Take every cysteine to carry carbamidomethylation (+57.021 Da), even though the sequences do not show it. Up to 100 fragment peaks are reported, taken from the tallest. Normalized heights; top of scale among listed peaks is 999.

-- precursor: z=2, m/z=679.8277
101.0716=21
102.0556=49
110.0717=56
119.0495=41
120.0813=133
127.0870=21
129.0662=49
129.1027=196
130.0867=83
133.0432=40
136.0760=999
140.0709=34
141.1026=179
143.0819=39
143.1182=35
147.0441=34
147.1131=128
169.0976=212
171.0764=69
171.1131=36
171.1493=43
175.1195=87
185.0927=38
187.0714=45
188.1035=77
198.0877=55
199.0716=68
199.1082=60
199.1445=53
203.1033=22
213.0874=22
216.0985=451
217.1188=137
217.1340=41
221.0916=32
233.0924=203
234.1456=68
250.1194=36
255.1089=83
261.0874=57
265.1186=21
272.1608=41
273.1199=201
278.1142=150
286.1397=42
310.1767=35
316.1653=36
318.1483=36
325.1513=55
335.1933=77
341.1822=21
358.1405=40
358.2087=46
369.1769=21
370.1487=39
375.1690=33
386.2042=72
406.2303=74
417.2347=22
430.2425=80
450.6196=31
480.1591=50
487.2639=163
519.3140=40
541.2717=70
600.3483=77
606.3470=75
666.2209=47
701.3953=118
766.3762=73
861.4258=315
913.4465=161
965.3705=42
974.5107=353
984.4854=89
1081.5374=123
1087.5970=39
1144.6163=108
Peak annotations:
147.1131 y(1) +K
234.1456 y(2) +S
335.1933 y(3) +T
406.2303 y(4) +A
519.3140 y(5) +L
606.3470 y(6) +S
766.3762 y(7) +C
913.4465 y(8) +F
984.4854 y(9) +A
1081.5374 y(10) +P
541.2717 y(10)(2+)
278.1142 b(2) +YN
375.1690 b(3) +P
129.1027 y(1)-H2O
130.0867 y(1)-NH3
217.1188 y(2)-NH3
261.0874 b(2)-NH3
358.1405 b(3)-NH3
250.1194 a(2)
272.1608 SLA internal
316.1653 PAF internal
120.0813 imm(F)
133.0432 imm(C(cam))
136.0760 imm(Y)
Putative peptide: YNPAFCSLATSK [99%]
Modifications: only the fixed ones | Calculated monoisotopic mass: 1357.6336 Da | Precursor error: +5.3 ppm | Bonds covered: 10 of 11 | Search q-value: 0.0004 | Source protein: Complement C3 (C3, A0A9L0RG95) | Taxon: Equus caballus | Neutral mass: 1357.641 Da | Order taken from the database: Y1-N2

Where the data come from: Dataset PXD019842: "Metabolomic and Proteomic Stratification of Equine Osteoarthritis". Organism(s): Equus caballus. Sample details: material: synovial fluid; extract: ProteoMiner depleted. Enzyme: trypsin. Note that the instrument was Q Exactive.